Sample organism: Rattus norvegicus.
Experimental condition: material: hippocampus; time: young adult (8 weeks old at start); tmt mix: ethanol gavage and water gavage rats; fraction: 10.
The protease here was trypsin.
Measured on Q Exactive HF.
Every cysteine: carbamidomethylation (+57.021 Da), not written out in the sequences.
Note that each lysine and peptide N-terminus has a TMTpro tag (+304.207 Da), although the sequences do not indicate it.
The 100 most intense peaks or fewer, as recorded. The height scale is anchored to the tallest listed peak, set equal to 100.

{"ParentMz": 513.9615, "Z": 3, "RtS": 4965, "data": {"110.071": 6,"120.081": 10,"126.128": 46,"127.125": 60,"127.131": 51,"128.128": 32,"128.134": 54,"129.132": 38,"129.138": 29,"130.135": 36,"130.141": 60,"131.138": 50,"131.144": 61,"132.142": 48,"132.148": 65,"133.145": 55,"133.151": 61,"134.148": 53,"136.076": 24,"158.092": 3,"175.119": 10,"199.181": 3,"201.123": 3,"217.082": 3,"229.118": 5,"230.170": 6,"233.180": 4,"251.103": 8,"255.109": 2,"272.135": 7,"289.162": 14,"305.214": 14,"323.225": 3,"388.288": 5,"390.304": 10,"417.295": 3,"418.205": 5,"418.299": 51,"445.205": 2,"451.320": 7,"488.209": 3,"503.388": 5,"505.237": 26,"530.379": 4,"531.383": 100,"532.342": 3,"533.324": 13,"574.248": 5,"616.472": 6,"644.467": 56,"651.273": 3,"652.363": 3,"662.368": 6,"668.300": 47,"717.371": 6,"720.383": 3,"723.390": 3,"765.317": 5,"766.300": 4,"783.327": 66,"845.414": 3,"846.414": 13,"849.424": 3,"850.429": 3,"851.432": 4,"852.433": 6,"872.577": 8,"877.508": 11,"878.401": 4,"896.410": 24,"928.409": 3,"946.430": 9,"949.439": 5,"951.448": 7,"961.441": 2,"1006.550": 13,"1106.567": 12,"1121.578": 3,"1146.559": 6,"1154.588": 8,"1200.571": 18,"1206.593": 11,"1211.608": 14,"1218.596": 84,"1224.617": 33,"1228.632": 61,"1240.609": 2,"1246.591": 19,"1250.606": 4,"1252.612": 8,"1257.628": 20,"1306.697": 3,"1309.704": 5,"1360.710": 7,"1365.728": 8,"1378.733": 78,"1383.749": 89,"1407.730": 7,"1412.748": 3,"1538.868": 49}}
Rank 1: LLIIDYSENR
Probability correct: 0.99
Not ruled out: none in contention
Mods: only the fixed ones; Mass error: -0.1 ppm; Matched intensity: 63%; Bonds covered: 9 of 9; Source protein: Plexin-A2 (Plxna2, D3ZWP6); Residues: 116-125; Precursor neutral mass: 1538.863 Da; Order not shown by the fragments: none
Identified fragments: 126.13 (tag reporter) | 127.13 (tag reporter) | 127.13 (tag reporter) | 128.13 (tag reporter) | 128.13 (tag reporter) | 129.13 (tag reporter) | 129.14 (tag reporter) | 130.14 (tag reporter) | 130.14 (tag reporter) | 131.14 (tag reporter) | 131.14 (tag reporter) | 132.14 (tag reporter) | 132.15 (tag reporter) | 133.15 (tag reporter) | 133.15 (tag reporter) | 134.15 (tag reporter) | 136.08 (imm Y) | 158.09 (y1-NH3) | 175.12 (y1) | 272.14 (y2-NH3) | 289.16 (y2) | 305.21 (whole tag) | 390.30 (a1) | 418.21 (y3) | 418.30 (b1) | 488.21 (y4-NH3) | 503.39 (a2) | 505.24 (y4) | 531.38 (b2) | 616.47 (a3) | 644.47 (b3) | 651.27 (y5-NH3) | 668.30 (y5) | 765.32 (y6-H2O) | 766.30 (y6-NH3) | 783.33 (y6) | 872.58 (b5) | 878.40 (y7-H2O) | 896.41 (y7)